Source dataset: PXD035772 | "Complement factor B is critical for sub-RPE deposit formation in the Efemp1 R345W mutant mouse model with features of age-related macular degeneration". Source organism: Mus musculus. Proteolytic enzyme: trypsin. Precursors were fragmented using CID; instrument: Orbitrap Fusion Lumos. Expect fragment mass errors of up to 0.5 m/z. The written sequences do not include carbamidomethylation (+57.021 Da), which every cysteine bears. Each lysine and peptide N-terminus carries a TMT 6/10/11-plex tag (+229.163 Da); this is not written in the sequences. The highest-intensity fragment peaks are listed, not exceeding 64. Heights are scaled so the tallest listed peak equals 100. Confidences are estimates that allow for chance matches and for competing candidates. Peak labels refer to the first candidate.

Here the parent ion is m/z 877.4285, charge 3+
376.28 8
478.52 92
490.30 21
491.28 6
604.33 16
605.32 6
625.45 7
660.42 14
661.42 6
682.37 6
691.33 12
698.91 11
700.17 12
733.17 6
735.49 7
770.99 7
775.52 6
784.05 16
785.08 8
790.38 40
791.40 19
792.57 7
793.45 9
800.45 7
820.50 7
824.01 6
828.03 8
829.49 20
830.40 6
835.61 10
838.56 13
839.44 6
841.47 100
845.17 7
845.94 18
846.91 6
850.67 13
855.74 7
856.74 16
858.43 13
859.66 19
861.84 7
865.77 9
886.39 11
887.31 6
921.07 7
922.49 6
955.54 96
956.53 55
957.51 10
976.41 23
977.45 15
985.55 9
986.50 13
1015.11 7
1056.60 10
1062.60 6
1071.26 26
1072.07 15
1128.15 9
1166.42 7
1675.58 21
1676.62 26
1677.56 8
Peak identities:
376.28,y1
490.30,y2
660.42,y4
858.43,y6
955.54,y7
478.52,y7++
1056.60,y8
682.37,y10++
828.03,y12++
921.07,y14++
604.33,b3
691.33,b4
790.38,b5
976.41,b7
1166.42,b8
1675.58,b12
838.56,b12++
1071.26,b17++
1128.15,b18++
841.47,y6-NH3
625.45,b9-H2O++
698.91,b10-H2O++
829.49,b12-H2O++ or b6-H2O
491.28,y2 13C
605.32,b3 13C
661.42,y4 13C
791.40,b5 13C
956.53,y7 13C
977.45,b7 13C
1676.62,b12 13C
Putative IDs: {"CDVSVGEW(+3.99)TM(+15.99)CTPPTGINK": "90%"}
Modifications: oxidation to kynurenine on W8 and oxidation on M10
Calculated mass: 2629.2592 Da
Mass error: +1.7 ppm
Intensity explained: 69%
Backbone bonds with an ion: 12 of 18
Neutral mass: 2629.264 Da
Order not shown by the fragments: C1-V3, G6-E7, M10-C11, P14-T15, G16-I17